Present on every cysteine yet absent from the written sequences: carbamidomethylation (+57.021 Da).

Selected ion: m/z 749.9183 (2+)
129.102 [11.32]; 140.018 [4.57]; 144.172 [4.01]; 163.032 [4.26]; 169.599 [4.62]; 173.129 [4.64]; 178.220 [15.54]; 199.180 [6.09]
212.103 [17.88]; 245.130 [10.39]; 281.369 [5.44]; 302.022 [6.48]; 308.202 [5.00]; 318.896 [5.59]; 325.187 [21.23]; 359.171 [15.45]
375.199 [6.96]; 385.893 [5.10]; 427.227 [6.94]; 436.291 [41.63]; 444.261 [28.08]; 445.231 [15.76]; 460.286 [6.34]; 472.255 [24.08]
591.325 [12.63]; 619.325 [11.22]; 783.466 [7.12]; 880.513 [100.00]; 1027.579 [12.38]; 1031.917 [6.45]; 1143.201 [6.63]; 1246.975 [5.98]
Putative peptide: FPNLFPPLKPETV, 99%
Modified residues: none; Elemental formula: C74H111N15O18; Calculated mass: 1497.8232 Da; Mass error: -0.7 ppm; Backbone bonds with an ion: 6 of 12; Source protein: Short-chain dehydrogenase/reductase 3 (DHRS3, O75911); Protein positions: 234-246; Organism: Homo sapiens; Precursor neutral mass: 1497.822 Da
Interpreted peaks: 212.103 -> int PN, 245.130 -> b2, 325.187 -> int PNL, 359.171 -> b3, 427.227 -> y4-H2O, 436.291 -> int PPLK, 444.261 -> a4, 445.231 -> y4, 472.255 -> b4, 591.325 -> a5, 619.325 -> b5, 783.466 -> y7, 880.513 -> y8, 1027.579 -> y9

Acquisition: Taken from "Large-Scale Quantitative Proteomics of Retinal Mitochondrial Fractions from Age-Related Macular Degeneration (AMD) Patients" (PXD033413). Sample origin: Homo sapiens. Conditions of this sample: material: retinal pigment epithelium, organelle-enriched fraction; clinical group: no AMD (Minnesota Grading System stage 1). The digesting enzyme was trypsin. Instrument of acquisition: Orbitrap Fusion Lumos.